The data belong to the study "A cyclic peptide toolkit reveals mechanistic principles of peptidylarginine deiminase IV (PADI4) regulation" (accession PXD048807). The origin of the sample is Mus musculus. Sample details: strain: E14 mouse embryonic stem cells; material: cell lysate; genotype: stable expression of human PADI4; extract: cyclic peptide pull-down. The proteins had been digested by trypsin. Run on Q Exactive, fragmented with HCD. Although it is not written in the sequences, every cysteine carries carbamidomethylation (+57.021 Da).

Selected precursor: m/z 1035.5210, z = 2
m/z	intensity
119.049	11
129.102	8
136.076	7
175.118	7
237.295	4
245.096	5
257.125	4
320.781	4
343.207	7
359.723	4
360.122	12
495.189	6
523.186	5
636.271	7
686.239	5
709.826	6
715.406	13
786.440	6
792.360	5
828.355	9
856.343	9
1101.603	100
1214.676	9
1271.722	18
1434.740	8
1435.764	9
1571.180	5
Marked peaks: 136.076 -> imm(Y); 175.118 -> y1+; 245.096 -> int. PM[Oxidation]; 360.122 -> int. PM[Oxidation]D; 523.186 -> int. PM[Oxidation]DY; 636.271 -> b5+; 715.406 -> y7+; 786.440 -> y8+; 828.355 -> a7+; 856.343 -> b7+; 1101.603 -> y11+; 1214.676 -> y12+; 1271.722 -> y13+
Putative IDs:
  LPM[Oxidation]DYYGIPFAAPTALASR 0.90
Mods: oxidation on M3
Formula: C96H144N22O27S
Theoretical neutral mass: 2069.0292 Da
Precursor error: -0.8 ppm
Backbone bonds with an ion: 7 of 18
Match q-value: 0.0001
Protein match: Ubiquitin-associated protein 2 (Ubap2, Q91VX2)
Neutral mass: 2069.027 Da